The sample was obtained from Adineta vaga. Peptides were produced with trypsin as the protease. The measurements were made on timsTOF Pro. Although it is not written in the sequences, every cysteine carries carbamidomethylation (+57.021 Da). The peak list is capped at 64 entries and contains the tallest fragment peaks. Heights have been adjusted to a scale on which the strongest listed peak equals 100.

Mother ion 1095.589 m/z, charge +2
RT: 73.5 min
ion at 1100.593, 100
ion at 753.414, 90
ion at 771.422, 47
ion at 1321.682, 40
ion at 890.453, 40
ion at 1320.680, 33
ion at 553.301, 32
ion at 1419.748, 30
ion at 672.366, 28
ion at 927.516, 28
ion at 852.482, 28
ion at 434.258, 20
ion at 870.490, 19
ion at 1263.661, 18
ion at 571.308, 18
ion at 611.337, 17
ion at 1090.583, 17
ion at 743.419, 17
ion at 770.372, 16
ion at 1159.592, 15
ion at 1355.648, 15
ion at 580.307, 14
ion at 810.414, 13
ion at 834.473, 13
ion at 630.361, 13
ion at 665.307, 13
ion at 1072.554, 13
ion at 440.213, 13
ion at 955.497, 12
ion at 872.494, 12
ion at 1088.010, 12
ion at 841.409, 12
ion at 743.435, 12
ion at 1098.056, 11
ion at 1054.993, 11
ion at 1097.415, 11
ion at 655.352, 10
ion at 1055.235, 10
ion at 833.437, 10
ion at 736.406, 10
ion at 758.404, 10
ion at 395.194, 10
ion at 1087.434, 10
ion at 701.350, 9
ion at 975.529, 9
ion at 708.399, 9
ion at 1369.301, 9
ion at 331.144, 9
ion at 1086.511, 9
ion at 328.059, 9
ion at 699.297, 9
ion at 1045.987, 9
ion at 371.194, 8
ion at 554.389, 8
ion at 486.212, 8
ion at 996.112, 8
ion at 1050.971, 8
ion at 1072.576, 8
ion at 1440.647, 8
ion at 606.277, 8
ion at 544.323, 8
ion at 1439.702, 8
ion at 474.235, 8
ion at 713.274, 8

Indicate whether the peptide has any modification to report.
No reportable modification.

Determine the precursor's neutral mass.
2189.163 Da; that is (m/z − 1.00728) times 2.

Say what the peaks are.
- 371.194: b3
- 434.258: y4
- 440.213: b4-H2O
- 553.301: b5-H2O
- 571.308: b5
- 672.366: b6
- 743.435: a7
- 753.414: b7-H2O
- 758.404: y7-H2O
- 771.422: b7
- 833.437: y8
- 852.482: b8-H2O
- 870.490: b8
- 890.453: y9
- 927.516: b9
- 1072.576: b10-H2O
- 1090.583: b10
- 1100.593: y11
- 1263.661: y12
- 1320.680: y13
- 1321.682: y13 13C
- 1419.748: y14

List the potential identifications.
LQESITVVGYPIGGDNLSVTK
Reliability: 0.99

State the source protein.
Protease Do-like PDZ domain-containing protein (EDS130_LOCUS31229, A0A815EJ23, Adineta ricciae), residues 174 to 194 (other genes whose proteins hold it: 1).

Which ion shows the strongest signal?
Assignment for m/z 1100.593: y11, i.e. the last 11 residues (PIGGDNLSVTK), charge 1+.